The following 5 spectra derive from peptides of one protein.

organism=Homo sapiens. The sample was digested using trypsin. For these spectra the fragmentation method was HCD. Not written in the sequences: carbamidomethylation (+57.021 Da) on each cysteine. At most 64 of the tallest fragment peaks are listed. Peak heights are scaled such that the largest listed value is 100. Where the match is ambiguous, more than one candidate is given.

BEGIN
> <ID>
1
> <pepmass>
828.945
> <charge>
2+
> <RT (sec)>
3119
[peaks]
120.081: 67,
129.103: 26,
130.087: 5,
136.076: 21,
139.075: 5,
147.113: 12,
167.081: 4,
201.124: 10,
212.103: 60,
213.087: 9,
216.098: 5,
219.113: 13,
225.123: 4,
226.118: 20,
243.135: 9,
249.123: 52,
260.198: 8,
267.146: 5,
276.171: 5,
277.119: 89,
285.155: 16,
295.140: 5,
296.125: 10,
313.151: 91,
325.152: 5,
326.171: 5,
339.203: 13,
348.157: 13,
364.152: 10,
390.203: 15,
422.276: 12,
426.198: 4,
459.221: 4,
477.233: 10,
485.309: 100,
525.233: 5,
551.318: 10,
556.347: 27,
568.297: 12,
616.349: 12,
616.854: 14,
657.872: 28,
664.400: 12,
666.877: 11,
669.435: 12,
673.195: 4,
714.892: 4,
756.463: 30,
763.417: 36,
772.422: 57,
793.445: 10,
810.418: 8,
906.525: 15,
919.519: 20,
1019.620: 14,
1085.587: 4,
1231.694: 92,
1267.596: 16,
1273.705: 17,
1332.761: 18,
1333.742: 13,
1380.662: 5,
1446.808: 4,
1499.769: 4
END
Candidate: [Acetyl]-APNTPDILEIEFKK [confident, 99%]
Assignments:
immonium F	120.081
y1-18	129.103
y1-17	130.087
y1	147.113
int(PNT-18)	295.140
int(PNT)	313.151
b3	325.152
int(PDI)	326.171
int(IEF)	390.203
y3	422.276
b4	426.198
int(PNTPD)	525.233
y4	551.318
int(PDILE)	568.297
y10(2+)	616.349
y10(2+) M+1	616.854
y11-18(2+)	657.872
y5	664.400
y11(2+)	666.877
y12-18(2+)	714.892
y13-18(2+)	763.417
y13(2+)	772.422
y6	793.445
y7	906.525
y8	1019.620
y10	1231.694

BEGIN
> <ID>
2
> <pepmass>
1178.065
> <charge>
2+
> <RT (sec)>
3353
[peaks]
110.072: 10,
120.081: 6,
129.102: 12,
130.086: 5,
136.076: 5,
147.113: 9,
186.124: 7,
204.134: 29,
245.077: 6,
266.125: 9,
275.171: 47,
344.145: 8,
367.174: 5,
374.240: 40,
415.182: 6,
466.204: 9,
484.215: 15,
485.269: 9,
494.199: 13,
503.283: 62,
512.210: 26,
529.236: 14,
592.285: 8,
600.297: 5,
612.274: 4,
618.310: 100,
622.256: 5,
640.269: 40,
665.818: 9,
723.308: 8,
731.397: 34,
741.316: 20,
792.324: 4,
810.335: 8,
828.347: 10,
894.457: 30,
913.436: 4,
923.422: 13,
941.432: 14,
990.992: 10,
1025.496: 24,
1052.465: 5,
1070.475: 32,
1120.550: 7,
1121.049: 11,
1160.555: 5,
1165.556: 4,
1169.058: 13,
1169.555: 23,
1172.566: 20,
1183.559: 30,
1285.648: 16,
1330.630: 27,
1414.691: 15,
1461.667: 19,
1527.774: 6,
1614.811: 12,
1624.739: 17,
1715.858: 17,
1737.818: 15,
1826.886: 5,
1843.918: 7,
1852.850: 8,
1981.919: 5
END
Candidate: DGTTHQTSLELFMYLN[Deamidated]EVAGK [confident, 99%]
Assignments:
immonium H	110.072
immonium F	120.081
y1-18	129.102
y1-17	130.086
immonium Y	136.076
y1	147.113
y2-18	186.124
y2	204.134
int(N[Deamidated]E)	245.077
int(HQ)	266.125
y3	275.171
int(N[Deamidated]EV)	344.145
int(THQ)	367.174
y4	374.240
int(N[Deamidated]EVA)	415.182
a5	484.215
y5-18	485.269
b5-18	494.199
y5	503.283
b5	512.210
b11(2+)	592.285
y6-18	600.297
a6	612.274
y6	618.310
b6-18	622.256
b6	640.269
b12(2+)	665.818
b7-18	723.308
y7	731.397
b7	741.316
b8-18	810.335
b8	828.347
y8	894.457
a9	913.436
b9-18	923.422
b9	941.432
y17(2+)	990.992
y9	1025.496
b10-18	1052.465
b10	1070.475
y20(2+)	1120.550
y20(2+) M+1	1121.049
b11-18	1165.556
precursor-18(2+)	1169.058
precursor-17(2+)	1169.555
y10	1172.566
b11	1183.559
y11	1285.648
b12	1330.630
y12	1414.691
b13	1461.667
y13	1527.774
y14	1614.811
b14	1624.739
y15	1715.858
b15	1737.818
y16-17	1826.886
y16	1843.918
b16	1852.850

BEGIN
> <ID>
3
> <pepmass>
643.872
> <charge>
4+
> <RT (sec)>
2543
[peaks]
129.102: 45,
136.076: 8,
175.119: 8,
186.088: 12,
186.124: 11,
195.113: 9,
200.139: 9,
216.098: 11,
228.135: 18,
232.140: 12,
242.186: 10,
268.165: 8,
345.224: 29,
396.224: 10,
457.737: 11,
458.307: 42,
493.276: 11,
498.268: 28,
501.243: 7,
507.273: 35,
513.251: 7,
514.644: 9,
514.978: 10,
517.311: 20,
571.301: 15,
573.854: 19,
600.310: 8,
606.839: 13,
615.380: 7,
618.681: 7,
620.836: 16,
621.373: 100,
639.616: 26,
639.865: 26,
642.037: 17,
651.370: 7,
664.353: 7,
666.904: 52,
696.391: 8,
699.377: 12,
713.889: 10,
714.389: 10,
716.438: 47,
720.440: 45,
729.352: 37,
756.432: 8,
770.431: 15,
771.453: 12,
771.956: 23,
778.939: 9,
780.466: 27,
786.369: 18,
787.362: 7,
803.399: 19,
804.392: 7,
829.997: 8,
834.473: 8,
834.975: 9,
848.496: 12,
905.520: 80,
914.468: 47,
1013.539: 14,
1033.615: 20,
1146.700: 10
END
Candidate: SQERVEGKVQVSVLKGQVYILGR [confident, 99%]
Assignments:
immonium Y	136.076
y1	175.119
int(GQ)	186.088
int(GK)	186.124
int(VQ-28)	200.139
b2	216.098
int(VQ)	228.135
y2	232.140
int(LK)	242.186
y3	345.224
b8(2+)	457.737
y4	458.307
b9-18(2+)	498.268
b4	501.243
b9(2+)	507.273
y9(2+)	517.311
b10(2+)	571.301
y10(2+)	573.854
b5	600.310
y17(3+)	615.380
b11(2+)	620.836
y5	621.373
precursor-17(4+)	639.616
precursor-17(4+) M+1	639.865
b18(3+)	651.370
b12(2+)	664.353
y12(2+)	666.904
b13(2+)	713.889
b13(2+) M+1	714.389
y13(2+)	716.438
y6	720.440
b6	729.352
b14(2+)	770.431
y14-17(2+)	771.956
y14(2+)	780.466
b7	786.369
y15(2+)	829.997
b15(2+)	834.473
b15(2+) M+1	834.975
y7	848.496
y8	905.520
b8	914.468
b9	1013.539
y9	1033.615
y10	1146.700

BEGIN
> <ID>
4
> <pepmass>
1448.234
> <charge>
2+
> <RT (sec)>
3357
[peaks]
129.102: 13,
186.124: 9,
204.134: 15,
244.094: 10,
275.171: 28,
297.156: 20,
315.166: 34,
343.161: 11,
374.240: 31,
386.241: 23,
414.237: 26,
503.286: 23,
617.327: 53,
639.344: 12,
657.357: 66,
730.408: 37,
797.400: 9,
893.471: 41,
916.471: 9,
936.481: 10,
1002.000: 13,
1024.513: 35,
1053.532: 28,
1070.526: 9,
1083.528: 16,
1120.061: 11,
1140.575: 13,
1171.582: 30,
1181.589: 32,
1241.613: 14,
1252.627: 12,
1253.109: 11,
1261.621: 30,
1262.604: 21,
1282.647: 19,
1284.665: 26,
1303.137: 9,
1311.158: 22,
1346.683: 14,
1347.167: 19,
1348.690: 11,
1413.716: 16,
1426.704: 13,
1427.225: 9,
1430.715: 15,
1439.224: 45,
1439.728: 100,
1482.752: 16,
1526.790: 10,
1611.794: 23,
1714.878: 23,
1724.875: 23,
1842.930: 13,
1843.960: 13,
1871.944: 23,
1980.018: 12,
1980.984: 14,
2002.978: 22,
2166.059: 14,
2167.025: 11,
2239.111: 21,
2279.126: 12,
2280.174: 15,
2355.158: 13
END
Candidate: VTNVKDGTTHQTSLELFMYLNEVAGK [confident, 99%]
Assignments:
y1-18	129.102
y2-18	186.124
y2	204.134
int(NE)	244.094
y3	275.171
b3-18	297.156
b3	315.166
int(NEV)	343.161
y4	374.240
a4	386.241
b4	414.237
y5	503.286
y6	617.327
b6-18	639.344
b6	657.357
y7	730.408
y8	893.471
b9	916.471
b17(2+)	936.481
b18(2+)	1002.000
y9	1024.513
b10	1053.532
b19(2+)	1083.528
y20(2+)	1120.061
y10	1171.582
b11	1181.589
y22(2+)	1241.613
b22-18(2+)	1252.627
b22-17(2+)	1253.109
b22(2+)	1261.621
b12	1282.647
y11	1284.665
b23(2+)	1311.158
b24(2+)	1346.683
y12	1413.716
precursor-18(2+)	1439.224
precursor-17(2+)	1439.728
b14	1482.752
y13	1526.790
b15	1611.794
y15	1714.878
b16	1724.875
y16	1842.930
a17	1843.960
b17	1871.944
b18	2002.978
b19	2166.059
y20	2239.111
b20	2279.126

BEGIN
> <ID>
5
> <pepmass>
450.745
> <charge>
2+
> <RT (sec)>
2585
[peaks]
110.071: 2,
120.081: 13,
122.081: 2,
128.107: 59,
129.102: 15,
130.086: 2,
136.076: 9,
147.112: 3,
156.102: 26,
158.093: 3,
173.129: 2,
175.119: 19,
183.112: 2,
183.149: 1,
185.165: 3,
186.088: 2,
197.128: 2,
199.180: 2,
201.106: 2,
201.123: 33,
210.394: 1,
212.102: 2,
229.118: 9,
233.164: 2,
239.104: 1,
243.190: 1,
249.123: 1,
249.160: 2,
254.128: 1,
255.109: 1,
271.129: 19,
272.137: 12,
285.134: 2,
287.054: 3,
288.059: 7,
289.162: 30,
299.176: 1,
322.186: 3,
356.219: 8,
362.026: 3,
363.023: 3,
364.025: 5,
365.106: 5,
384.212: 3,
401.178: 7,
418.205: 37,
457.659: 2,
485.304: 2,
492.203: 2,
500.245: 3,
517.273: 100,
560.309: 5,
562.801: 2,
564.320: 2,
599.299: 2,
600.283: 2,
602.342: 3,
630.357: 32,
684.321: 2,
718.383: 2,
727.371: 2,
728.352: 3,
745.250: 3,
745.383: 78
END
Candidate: [Acetyl]-IDIVENR [confident, 99%]
Assignments:
a1	128.107
b1	156.102
y1-17	158.093
y1	175.119
int(DI-28)	201.123
int(DI)	229.118
b2	271.129
y2-17	272.137
y2	289.162
a3	356.219
b3	384.212
y3-17	401.178
y3	418.205
y4-17	500.245
y4	517.273
y5	630.357
y6-18	727.371
y6-17	728.352
y6	745.383

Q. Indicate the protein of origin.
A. Argininosuccinate synthase (ASS1, P00966).

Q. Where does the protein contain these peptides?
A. APNTPDILEIEFKK (216-229), VTNVKDGTTHQTSLELFMYLNEVAGK (235-260), DGTTHQTSLELFMYLNEVAGK (240-260), IDIVENR (266-272), SQERVEGKVQVSVLKGQVYILGR (341-363).

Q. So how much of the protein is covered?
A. Residue count: 70 covered of 412 total (17%).